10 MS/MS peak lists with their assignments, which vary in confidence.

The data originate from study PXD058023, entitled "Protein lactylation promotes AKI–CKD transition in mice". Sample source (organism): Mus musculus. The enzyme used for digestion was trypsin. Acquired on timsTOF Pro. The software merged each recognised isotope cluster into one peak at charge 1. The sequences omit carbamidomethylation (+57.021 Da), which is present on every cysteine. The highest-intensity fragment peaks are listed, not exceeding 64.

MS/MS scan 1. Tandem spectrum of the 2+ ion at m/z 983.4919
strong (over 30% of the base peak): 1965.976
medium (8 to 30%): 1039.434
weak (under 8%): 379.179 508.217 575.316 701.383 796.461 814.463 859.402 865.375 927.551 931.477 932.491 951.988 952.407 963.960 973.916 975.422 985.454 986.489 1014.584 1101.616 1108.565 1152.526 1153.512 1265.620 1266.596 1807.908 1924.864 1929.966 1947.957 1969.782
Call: GTSQIK[+86.0368]LLSSEDIEGM[+15.9949]R, 0.85
Modified residues: hydroxyisobutyrylation on K6 and oxidation on M16
Precursor mass error: -1.6 ppm
Intensity explained: 83%
Bond coverage: 8 of 16
Order taken from the database: G1-T2, S3-K6, E11-I13, G15-R17
Fragment matches: 379.18: y3; 508.22: y4; 701.38: b6; 796.46: b7-H2O; 814.46: b7; 865.38: y7; 927.55: b8; 952.41: y8; 1014.58: b9; 1039.43: y9; 1101.62: b10; 1152.53: y10; 1265.62: y11; 1807.91: y15; 1965.98: prec

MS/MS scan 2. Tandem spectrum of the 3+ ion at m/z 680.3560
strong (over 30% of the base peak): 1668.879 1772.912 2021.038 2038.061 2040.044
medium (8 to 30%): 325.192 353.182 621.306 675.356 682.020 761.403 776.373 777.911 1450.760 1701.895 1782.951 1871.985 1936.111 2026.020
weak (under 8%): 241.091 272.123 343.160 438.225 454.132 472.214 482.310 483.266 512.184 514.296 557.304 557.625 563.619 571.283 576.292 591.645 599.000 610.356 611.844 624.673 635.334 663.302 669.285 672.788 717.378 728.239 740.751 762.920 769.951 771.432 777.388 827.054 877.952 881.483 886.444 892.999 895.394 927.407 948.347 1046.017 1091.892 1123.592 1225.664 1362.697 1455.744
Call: EQLFAVNHDK[+86.0368]LTSVSHK, 0.35
Fragment matches: 353.18: b3-H2O; 557.30: y5; 571.28: b5-H2O; 717.38: y12-NH3^2; 761.40: y13^2; 771.43: y7; 1450.76: y12

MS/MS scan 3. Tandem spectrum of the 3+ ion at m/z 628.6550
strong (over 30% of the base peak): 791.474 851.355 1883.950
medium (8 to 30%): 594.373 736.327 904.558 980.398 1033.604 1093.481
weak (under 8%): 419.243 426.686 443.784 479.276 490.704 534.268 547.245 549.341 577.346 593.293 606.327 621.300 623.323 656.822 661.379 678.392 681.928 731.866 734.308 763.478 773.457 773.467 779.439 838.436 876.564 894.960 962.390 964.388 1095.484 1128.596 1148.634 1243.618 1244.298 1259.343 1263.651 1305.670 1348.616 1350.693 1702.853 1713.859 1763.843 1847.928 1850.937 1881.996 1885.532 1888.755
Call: LIHNVK[+86.0368]IEDDSDMIR, 0.90
Modified residues: hydroxyisobutyrylation on K6
Precursor mass error: -1.4 ppm
Intensity explained: 82%
Bond coverage: 8 of 14
Source protein: Syntaxin-binding protein 3 (Stxbp3, Q60770)
Protein positions: 426-440
Order taken from the database: L1-V5, M13-R15
Fragment matches: 419.24: y3; 443.78: b7-H2O^2; 490.70: y8^2; 534.27: y4; 547.25: y9^2; 577.35: b5; 621.30: y5; 623.32: b10-H2O^2; 736.33: y6; 763.48: a6; 773.47: b6-H2O; 791.47: b6; 851.36: y7; 876.56: a7; 904.56: b7; 962.39: y8-H2O; 980.40: y8; 1033.60: b8; 1093.48: y9; 1148.63: b9; 1263.65: b10; 1350.69: b11; 1883.95: prec

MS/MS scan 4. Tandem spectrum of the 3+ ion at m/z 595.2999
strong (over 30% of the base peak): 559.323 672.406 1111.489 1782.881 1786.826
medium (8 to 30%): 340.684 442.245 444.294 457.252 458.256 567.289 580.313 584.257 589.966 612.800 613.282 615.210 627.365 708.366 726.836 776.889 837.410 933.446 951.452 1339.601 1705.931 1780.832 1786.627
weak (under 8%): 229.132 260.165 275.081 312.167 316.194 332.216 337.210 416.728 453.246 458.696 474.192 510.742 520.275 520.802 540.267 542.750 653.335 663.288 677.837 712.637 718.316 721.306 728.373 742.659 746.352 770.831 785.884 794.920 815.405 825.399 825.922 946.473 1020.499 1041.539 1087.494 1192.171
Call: HEK[+86.0368]VQENCIDLVGR with an M+1 precursor, 0.90
Modified residues: hydroxyisobutyrylation on K3
Intensity explained: 57%
Bond coverage: 8 of 13
Source protein: Splicing factor 3B subunit 1 (Sf3b1, Q99NB9)
Protein positions: 1028-1041
Order taken from the database: H1-V4, V12-R14
Fragment matches: 275.08: int. NC; 416.73: y7^2; 444.29: y4; 453.25: a3; 559.32: y5; 580.31: b4; 672.41: y6; 708.37: b5; 718.32: b11-NH3^2; 726.84: b11^2; 815.41: y7-NH3; 837.41: b6; 933.45: b7-H2O; 946.47: y8; 951.45: b7; 1111.49: b8; 1339.60: b10; 1782.88: prec

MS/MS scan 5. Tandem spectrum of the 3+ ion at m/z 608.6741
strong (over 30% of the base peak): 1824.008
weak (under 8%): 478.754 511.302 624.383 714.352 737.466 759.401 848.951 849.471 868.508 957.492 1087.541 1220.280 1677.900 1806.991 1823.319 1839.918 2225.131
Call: K[+86.0368]NELEQKMLLNLHK, 0.20; alternatively KNELEQK[+86.0368]MLLNLHK, 0.20
Fragment matches under the best match: 478.75: b7^2; 511.30: y4; 624.38: y5; 737.47: y6; 868.51: y7; 1087.54: b8; 1677.90: b13; 1824.01: prec

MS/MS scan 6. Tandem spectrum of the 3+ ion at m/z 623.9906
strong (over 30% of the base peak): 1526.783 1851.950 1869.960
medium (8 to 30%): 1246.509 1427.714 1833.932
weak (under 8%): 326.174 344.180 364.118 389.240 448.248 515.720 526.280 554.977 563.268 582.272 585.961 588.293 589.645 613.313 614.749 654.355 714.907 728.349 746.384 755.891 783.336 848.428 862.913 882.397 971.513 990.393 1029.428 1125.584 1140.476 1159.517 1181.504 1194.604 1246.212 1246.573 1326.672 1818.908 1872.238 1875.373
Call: EK[+86.0368]VTNSTELQHQLEK, 0.90
Modified residues: hydroxyisobutyrylation on K2
Precursor mass error: +1.1 ppm
Intensity explained: 60%
Bond coverage: 7 of 14
Source protein: Early endosome antigen 1 (Eea1, Q8BL66)
Protein positions: 471-485
Order taken from the database: E1-K2, N5-S6, T7-E8, L9-Q10, H11-Q12, L13-K15
Fragment matches: 326.17: b2-H2O; 344.18: b2; 389.24: y3; 448.25: y7^2; 526.28: b4-H2O; 654.36: y5; 728.35: b6-NH3; 1125.58: y9; 1194.60: y10-H2O; 1326.67: y11; 1427.71: y12; 1526.78: y13; 1869.96: prec

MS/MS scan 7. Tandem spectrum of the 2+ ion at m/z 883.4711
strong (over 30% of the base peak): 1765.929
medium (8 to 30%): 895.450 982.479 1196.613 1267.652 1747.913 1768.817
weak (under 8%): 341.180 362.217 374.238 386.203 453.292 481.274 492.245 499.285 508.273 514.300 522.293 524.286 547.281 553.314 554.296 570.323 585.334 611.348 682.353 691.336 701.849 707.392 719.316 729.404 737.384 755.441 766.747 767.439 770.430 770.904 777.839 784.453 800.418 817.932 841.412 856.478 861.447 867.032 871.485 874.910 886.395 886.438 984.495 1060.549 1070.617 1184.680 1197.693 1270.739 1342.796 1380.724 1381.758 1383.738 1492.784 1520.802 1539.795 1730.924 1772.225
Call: NLGTIAK[+86.0368]SGTSEFLNK, 0.40
Fragment matches: 374.24: y3; 386.20: b4; 481.27: b5-H2O; 499.29: b5; 570.32: b6; 682.35: y12-NH3^2; 737.38: y6; 784.45: b7; 817.93: y15-NH3^2; 871.49: b8; 895.45: y8; 982.48: y9; 1196.61: y10; 1267.65: y11; 1380.72: y12; 1520.80: y14-H2O; 1765.93: prec

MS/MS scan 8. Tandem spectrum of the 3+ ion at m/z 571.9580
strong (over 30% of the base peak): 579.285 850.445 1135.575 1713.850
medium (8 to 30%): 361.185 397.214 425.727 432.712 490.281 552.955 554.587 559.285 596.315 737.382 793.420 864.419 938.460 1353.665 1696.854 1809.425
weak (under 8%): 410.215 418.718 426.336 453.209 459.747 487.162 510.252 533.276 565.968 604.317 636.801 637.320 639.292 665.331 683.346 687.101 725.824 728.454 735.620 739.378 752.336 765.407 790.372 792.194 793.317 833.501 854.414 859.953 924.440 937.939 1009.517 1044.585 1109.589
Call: AQHVAEDLGK[+86.0368]AFGER, 0.40
Fragment matches: 361.19: y3; 397.21: y6^2; 425.73: y7^2; 432.71: b8^2; 559.29: b10-H2O^2; 579.29: y5; 793.42: y6; 850.45: y7; 864.42: b8; 1135.58: b10; 1353.67: b12; 1713.85: prec

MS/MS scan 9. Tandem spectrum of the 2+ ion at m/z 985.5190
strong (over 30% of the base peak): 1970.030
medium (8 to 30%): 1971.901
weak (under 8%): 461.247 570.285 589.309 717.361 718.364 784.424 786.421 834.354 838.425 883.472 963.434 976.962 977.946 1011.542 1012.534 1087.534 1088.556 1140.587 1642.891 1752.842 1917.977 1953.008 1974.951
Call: AQELQK[+86.0368]VQELQQQSAR, 0.40
Fragment matches: 461.25: y4; 570.29: b5; 589.31: y5; 717.36: y6; 784.42: b6; 883.47: b7; 1011.54: b8; 1087.53: y9; 1140.59: b9; 1970.03: prec

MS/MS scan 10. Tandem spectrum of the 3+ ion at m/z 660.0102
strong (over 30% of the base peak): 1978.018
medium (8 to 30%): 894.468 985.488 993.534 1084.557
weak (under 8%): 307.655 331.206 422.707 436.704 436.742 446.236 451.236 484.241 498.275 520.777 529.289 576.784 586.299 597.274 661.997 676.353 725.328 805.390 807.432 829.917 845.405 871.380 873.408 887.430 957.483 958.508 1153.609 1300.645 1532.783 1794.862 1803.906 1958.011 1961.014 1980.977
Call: K[+86.0368]KVDDDLGTIESLEEAK with an M+2 precursor, 0.30; alternatively KK[+86.0368]VDDDLGTIESLEEAK with an M+2 precursor, 0.10
Fragment matches under the best match: 451.24: y8-NH3^2; 676.35: y6; 805.39: y7; 957.48: b8; 1153.61: b10-H2O; 1300.65: b11